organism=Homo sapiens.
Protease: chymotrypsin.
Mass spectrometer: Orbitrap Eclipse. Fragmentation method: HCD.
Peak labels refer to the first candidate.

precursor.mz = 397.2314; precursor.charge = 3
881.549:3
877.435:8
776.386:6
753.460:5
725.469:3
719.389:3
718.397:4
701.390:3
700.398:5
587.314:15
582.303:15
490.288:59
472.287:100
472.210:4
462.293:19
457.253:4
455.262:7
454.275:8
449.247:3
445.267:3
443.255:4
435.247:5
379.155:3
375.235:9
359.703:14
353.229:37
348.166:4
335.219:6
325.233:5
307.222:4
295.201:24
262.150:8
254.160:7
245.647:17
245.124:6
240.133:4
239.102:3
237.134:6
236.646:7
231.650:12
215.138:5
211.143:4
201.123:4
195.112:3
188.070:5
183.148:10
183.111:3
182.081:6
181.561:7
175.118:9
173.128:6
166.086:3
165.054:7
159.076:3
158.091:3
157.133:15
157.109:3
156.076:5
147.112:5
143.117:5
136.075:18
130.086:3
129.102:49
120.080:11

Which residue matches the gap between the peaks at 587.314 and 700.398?
The match is leucine or isoleucine (L/I): gap 113.084, residue mass 113.084.

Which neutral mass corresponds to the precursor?
1188.672 Da = 3 × (m/z − 1.00728).

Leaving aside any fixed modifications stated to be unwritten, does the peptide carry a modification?
The answer is no.

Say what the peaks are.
{"y1 +R": 175.118, "y2 +S": 262.150, "y3 +I": 375.235, "y4 +P": 472.287, "y4++": 236.646, "y5 +D": 587.314, "y6 +I": 700.398, "b2 +RP": 254.160, "b3 +V": 353.229, "b4 +H": 490.288, "b4++": 245.647, "b6 +ID": 718.397, "b6++": 359.703, "y1-H2O": 157.109, "y1-NH3": 158.091, "y2-NH3": 245.124, "y4-H2O": 454.275, "y4-NH3": 455.262, "b2-NH3": 237.134, "b3-H2O": 335.219, "a3": 325.233, "a4": 462.293, "int(IS-CO)": 173.128, "int(IS-H2O)": 183.111, "int(PI-CO)": 183.148, "int(IS)": 201.123, "int(PI)": 211.143}

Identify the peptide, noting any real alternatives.
RPVHIDPISR [very high]